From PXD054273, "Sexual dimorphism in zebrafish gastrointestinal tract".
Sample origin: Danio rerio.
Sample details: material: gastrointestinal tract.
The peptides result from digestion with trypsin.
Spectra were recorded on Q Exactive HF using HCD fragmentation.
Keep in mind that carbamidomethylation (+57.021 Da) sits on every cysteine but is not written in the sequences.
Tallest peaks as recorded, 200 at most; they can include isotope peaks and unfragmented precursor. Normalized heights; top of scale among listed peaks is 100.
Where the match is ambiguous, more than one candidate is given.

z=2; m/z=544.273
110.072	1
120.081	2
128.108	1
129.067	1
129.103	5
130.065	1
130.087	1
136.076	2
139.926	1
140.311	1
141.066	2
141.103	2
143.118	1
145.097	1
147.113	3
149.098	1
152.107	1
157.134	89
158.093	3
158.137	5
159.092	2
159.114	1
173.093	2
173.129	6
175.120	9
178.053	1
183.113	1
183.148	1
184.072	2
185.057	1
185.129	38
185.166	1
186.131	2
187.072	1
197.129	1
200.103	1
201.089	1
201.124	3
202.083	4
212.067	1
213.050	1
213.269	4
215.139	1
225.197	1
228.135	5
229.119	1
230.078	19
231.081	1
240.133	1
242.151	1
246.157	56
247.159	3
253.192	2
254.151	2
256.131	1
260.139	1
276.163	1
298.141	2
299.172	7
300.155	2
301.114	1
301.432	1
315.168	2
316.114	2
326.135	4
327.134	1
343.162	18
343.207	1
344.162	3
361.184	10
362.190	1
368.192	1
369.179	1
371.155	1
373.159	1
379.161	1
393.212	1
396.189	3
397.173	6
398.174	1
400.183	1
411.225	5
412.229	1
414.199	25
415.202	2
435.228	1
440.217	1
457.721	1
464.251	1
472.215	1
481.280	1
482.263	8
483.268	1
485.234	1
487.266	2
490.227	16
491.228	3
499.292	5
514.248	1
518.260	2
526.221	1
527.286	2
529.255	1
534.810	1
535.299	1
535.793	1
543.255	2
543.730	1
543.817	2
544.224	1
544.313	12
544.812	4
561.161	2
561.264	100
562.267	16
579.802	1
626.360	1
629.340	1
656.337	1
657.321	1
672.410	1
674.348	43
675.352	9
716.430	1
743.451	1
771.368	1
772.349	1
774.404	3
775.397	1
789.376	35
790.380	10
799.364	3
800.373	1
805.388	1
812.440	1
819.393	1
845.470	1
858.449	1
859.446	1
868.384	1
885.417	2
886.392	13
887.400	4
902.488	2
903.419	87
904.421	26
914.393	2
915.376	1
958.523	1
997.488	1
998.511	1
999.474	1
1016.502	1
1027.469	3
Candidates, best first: {"ALNDLAEDAR": "70%", "ALNDIAEDAR": "30%"}
Precursor neutral mass: 1086.531 Da
Peak labels under the best match:
157.134 a_2
158.093 y_1-NH3
158.137 a_2 isotope
173.093 internal-AE-CO
175.120 y_1
185.129 b_2
186.131 b_2 isotope
187.072 internal-DA
201.089 internal-AE
201.124 internal-DL-CO
202.083 internal-ND-CO
228.135 internal-LN
229.119 internal-DL
230.078 internal-ND
231.081 internal-ND isotope
246.157 y_2
247.159 y_2 isotope
299.172 b_3
300.155 internal-DLA
316.114 internal-AED
343.162 internal-LND
344.162 internal-LND isotope
361.184 y_3
362.190 y_3 isotope
396.189 b_4-H2O
397.173 b_4-NH3
398.174 b_4-NH3 isotope
414.199 b_4
415.202 b_4 isotope
472.215 y_4-H2O
490.227 y_4
491.228 y_4 isotope
499.292 a_5
527.286 b_5
561.264 y_5
562.267 y_5 isotope
656.337 y_6-H2O
657.321 y_6-NH3
674.348 y_6
675.352 y_6 isotope
771.368 y_7-H2O
772.349 y_7-NH3
789.376 y_7
790.380 y_7 isotope
886.392 y_8-NH3
887.400 y_8-NH3 isotope
903.419 y_8
904.421 y_8 isotope
999.474 y_9-NH3
1016.502 y_9